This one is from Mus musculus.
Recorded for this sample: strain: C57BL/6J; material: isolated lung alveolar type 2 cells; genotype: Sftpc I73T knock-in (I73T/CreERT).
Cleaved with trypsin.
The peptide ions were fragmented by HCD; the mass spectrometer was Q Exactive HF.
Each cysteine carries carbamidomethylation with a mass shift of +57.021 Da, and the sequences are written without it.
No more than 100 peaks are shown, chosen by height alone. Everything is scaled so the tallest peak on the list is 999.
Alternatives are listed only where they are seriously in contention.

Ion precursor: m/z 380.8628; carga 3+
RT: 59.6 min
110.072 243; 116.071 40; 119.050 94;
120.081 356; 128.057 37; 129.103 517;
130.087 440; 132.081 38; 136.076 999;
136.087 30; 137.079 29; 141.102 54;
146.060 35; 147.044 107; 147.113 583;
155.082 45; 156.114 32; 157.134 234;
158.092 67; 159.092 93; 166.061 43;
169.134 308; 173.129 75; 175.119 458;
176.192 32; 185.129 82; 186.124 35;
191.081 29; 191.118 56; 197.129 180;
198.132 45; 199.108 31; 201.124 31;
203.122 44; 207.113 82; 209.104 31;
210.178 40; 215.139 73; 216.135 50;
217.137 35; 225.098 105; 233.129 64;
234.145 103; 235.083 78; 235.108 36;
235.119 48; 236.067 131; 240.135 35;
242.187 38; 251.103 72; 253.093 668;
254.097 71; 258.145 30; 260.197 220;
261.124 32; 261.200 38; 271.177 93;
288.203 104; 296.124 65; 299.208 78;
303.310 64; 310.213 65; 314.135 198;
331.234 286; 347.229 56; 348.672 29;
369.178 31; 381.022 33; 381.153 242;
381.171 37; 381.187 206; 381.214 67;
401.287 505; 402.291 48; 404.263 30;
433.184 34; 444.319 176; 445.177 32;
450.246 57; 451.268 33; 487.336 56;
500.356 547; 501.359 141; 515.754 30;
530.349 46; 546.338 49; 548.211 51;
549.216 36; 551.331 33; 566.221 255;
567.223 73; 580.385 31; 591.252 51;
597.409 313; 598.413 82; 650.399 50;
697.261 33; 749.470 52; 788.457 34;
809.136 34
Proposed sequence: DHPTDMLALK (confident, 99%)
Modified residues: none
Elemental formula: C49H81N13O16S
Theoretical neutral mass: 1139.5645 Da
Intensity explained: 35%
Cleavages seen: 6 of 9
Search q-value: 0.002
From protein: Tetratricopeptide repeat protein 38 (Ttc38, A3KMP2)
Position in protein: 133-142
Organism: Mus musculus
Measured neutral mass: 1139.567 Da
Fragment assignments: 253.093 b(2), 147.113 y(1), 129.103 y(1)-H2O, 130.087 y(1)-NH3, 331.234 y(3), 566.221 b(5), 110.072 immonium H, 260.197 y(2), 314.135 int. PTD, 444.319 y(4), 225.098 a(2), 235.083 b(2)-H2O, 567.223 b(5) M+1, 254.097 b(2) M+1, 296.124 int. PTD-H2O, 548.211 b(5)-H2O, 261.200 y(2) M+1, 242.187 y(2)-H2O, 549.216 b(5)-H2O M+1, 433.184 b(4)-H2O, 697.261 b(6), 445.177 int. PTDM